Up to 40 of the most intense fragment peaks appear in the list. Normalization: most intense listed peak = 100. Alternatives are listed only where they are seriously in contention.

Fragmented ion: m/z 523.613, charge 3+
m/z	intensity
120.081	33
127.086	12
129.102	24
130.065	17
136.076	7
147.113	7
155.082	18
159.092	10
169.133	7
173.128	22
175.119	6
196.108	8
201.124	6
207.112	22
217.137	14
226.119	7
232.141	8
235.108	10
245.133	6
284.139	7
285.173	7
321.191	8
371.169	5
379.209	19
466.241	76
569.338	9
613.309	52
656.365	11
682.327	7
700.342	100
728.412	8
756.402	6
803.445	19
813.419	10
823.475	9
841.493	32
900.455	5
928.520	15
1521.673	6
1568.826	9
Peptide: (fo)-TKKPWSLSFSFGR - possible; or TK(fo)KPWSLSFSFGR - unlikely; or T(fo)KKPWSLSFSFGR - unlikely; or TKK(fo)PWSLSFSFGR - unlikely
These differ only in where the modification sits.
Neutral mass: 1567.817 Da
Marked peaks (best match):
m/z 700.342: y6
m/z 466.241: y4
m/z 613.309: y5
m/z 120.081: imm F
m/z 207.112: internal-SF-CO
m/z 173.128: internal-SL-CO
m/z 379.209: y3
m/z 235.108: internal-SF
m/z 159.092: imm W
m/z 813.419: y7
m/z 1568.826: precursor
m/z 728.412: a6
m/z 232.141: y2
m/z 682.327: y6-H2O
m/z 284.139: internal-PW
m/z 201.124: internal-SL
m/z 175.119: y1
m/z 756.402: b6
m/z 900.455: y8
m/z 371.169: internal-PWS

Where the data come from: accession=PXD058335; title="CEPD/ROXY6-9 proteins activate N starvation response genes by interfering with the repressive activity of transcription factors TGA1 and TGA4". The specimen is from Arabidopsis thaliana. Sample details: strain: Col-0; material: root; treatment: biotin 150 µM, 1 h; extract: streptavidin pull-down of biotinylated proteins. The protease here was trypsin. Tandem mass spectra were obtained on Q Exactive HF. Fragment peaks have been charge-reduced to 1+ wherever their charge could be determined.